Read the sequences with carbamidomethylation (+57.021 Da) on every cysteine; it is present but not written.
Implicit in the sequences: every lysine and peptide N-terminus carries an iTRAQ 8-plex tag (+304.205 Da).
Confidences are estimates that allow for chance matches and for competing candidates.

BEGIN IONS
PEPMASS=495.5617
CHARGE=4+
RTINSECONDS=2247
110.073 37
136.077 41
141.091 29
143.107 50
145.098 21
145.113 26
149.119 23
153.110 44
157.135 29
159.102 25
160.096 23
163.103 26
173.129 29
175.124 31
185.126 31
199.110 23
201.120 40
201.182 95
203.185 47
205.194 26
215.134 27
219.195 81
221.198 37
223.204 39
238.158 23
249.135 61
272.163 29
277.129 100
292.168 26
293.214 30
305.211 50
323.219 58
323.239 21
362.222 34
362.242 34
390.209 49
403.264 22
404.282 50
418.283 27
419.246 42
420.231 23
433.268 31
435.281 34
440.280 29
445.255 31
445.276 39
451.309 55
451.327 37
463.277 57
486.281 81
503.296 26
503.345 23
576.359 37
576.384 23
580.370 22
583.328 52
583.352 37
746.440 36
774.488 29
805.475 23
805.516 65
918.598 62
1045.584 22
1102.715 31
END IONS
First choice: GTLTSLALLPTKR (0.90)
Modified residues: only the fixed ones
Calculated mass: 1978.2400 Da
Precursor error: -11.3 ppm
Intensity explained: 18%
Cleavages seen: 5 of 12
Organism: Felis catus
Observed mass: 1978.218 Da
Order taken from the database: G1-T2, T4-L6, A7-L8, P10-R13
Assigned peaks: 805.52 y4; 918.60 y5; 463.28 b2; 305.21 tag ion; 445.28 b2-H2O; 576.36 b3; 746.44 b5-H2O; 435.28 a2; 1102.72 y7; 403.26 y4++

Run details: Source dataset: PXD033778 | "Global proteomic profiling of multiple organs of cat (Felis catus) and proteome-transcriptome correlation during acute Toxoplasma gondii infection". Species: Felis catus. The sample: time: 7 days post-infection. Proteolysis: trypsin. The peptides were measured on TripleTOF 5600.